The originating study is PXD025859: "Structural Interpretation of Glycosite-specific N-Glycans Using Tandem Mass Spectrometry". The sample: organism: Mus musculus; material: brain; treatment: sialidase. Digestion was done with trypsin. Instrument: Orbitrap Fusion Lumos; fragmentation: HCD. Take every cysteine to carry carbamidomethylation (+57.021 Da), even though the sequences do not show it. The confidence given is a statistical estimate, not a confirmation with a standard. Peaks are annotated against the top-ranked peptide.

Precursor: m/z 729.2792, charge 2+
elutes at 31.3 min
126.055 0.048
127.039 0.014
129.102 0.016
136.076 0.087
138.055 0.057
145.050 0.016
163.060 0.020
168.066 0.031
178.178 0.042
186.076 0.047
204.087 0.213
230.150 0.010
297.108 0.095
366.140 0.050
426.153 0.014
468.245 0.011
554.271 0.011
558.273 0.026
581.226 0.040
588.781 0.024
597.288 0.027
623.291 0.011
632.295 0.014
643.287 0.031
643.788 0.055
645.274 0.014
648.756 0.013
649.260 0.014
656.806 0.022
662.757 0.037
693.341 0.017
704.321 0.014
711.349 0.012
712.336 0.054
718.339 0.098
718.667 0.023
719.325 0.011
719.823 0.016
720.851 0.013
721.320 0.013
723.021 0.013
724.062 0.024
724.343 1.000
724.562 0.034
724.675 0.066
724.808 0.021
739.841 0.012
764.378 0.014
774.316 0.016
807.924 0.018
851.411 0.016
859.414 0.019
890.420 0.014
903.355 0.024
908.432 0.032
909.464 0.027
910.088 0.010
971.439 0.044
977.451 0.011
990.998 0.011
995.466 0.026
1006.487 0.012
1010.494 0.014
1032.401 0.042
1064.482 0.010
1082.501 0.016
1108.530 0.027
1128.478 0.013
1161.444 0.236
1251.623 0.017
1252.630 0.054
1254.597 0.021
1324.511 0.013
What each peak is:
y2 +YD	297.108
y3 +E	426.153
b5	645.274
b6 +E	774.316
b7 +E	903.355
b8 +E	1032.401
b9 +E	1161.444
b9^2+	581.226
b10 +Y	1324.511
b10^2+	662.757
a2	230.150
imm(Y)	136.076
ID: KEEEEEEEEYD, 0.99
Mods: none | Precursor mass error: +5.0 ppm | Intensity explained: 19% | Bonds covered: 6 of 10 | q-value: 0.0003 | Cleavage: one end was not made by the enzyme